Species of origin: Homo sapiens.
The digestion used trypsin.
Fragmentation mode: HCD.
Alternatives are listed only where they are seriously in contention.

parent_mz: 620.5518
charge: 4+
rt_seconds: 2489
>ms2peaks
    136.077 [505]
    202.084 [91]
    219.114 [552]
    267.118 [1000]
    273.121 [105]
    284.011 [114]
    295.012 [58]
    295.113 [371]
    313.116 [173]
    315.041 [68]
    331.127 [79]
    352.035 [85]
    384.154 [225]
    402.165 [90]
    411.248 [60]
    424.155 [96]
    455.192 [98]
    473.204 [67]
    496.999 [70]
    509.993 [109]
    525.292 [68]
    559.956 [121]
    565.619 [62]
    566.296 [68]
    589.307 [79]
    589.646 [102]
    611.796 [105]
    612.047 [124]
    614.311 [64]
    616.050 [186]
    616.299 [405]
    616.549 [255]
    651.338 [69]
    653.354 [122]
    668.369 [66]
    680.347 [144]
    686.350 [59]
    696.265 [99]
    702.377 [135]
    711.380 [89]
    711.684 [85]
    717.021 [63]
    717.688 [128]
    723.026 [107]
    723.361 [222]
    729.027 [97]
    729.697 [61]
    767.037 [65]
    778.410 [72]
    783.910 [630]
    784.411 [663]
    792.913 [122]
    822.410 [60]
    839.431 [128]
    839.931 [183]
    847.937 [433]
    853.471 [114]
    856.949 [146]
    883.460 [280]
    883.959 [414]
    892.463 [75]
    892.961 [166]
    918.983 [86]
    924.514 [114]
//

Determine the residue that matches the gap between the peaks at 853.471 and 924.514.
Difference 71.043, in line with alanine (A) (residue mass 71.037).

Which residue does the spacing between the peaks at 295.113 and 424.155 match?
It works out to 129.042, which fits glutamate (E) (residue mass 129.043).

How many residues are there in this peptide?
22 residues long.

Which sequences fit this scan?
YMESNAAQYSPEALASIQNHVR (confidence 0.99)

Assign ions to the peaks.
{"136.08": "imm(Y)", "202.08": "int SN", "267.12": "a2", "273.12": "int SNA", "295.11": "b2", "313.12": "int ESN-H2O", "331.13": "int ESN", "402.17": "int ESNA", "411.25": "y3", "424.16": "b3", "525.29": "y4", "616.05": "precursor-H2O++++", "616.30": "precursor-NH3++++", "616.55": "precursor-NH3++++ isotope", "653.35": "y5", "696.27": "b6", "702.38": "y13-H2O++", "711.38": "y13++", "729.03": "y20+++", "783.91": "y14-H2O++", "784.41": "y14-NH3++", "792.91": "y14++", "847.94": "y15-H2O++", "853.47": "y7", "856.95": "y15++", "883.46": "y16-H2O++", "883.96": "y16-NH3++", "892.46": "y16++", "918.98": "y17-H2O++", "924.51": "y8"}